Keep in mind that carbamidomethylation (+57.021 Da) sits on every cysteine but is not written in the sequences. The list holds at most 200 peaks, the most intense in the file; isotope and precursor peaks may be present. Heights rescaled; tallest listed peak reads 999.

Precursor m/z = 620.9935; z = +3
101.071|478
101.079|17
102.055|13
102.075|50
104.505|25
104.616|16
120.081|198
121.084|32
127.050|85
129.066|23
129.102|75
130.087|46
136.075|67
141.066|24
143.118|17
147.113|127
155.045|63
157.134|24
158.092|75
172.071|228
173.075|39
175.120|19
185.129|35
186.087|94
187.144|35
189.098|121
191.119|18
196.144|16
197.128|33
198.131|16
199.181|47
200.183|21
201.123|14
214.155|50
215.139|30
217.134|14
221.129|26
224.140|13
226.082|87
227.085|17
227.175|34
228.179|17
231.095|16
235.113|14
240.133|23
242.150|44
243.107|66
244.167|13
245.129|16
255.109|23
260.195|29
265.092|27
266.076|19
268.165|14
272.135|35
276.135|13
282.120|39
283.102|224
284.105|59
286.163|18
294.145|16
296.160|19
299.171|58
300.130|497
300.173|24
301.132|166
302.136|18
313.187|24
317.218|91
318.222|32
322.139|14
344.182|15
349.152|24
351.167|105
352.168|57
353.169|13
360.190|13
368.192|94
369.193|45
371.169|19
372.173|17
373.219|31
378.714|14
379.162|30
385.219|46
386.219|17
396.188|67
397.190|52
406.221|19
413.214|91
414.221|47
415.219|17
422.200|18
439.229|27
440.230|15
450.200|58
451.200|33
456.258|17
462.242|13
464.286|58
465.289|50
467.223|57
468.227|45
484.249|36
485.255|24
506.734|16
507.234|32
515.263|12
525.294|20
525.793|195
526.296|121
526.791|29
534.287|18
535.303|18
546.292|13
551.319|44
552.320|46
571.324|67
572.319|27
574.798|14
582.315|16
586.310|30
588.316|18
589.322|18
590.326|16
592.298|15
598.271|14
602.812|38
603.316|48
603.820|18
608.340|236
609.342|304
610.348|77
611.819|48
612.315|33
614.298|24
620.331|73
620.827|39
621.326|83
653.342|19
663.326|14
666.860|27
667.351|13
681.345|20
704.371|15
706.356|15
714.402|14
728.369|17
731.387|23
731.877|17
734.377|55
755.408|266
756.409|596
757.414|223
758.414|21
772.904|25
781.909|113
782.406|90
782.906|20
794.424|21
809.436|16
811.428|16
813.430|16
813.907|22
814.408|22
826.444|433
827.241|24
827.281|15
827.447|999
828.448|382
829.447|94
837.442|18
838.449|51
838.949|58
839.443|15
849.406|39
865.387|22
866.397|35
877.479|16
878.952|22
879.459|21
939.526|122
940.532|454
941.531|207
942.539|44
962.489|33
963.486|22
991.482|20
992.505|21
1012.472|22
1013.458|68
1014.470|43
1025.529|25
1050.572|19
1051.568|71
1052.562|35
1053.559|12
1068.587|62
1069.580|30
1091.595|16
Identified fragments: y1 at 175.120, y3 at 373.219, y5 at 571.324, y5(2+) at 286.163, y6 at 734.377, y7 at 849.406, y8 at 962.489, y11(2+) at 666.860, y12(2+) at 731.387, y13(2+) at 781.909, y14(2+) at 838.449, b2 at 186.087, b3 at 299.171, y4-H2O at 456.258, y13-H2O(2+) at 772.904, a2 at 158.092, immonium E at 102.055, immonium Y at 136.075, b3+i at 300.173, y13(2+)+i at 782.406, y13(2+)+2i at 782.906, y14(2+)+i at 838.949, y8+i at 963.486
Peptide call: NAITELEKLDYPTPTR
Est. probability: 0.90
Modifications: none
Calculated monoisotopic mass: 1859.9629 Da
Precursor error: -2.3 ppm
Bonds covered: 10 of 15
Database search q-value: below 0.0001
Neutral mass: 1859.959 Da
Residues whose order the peaks leave open: N1-A2, L6-K8, P12-T13, P14-T15
Likely interfering peptide: GNQLAFGSFGIK/2 at m/z 619.83, with y1 at 147.113, b2 at 172.071, y2 at 260.195, b3 at 300.130, y3 at 317.218, b4 at 413.214, y4 at 464.286, b5 at 484.249, y5 at 551.319, y6 at 608.340, y7 at 755.408, y8 at 826.444, y9 at 939.526

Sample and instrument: Digestion was done with trypsin. Instrument: Orbitrap Exploris 480, HCD.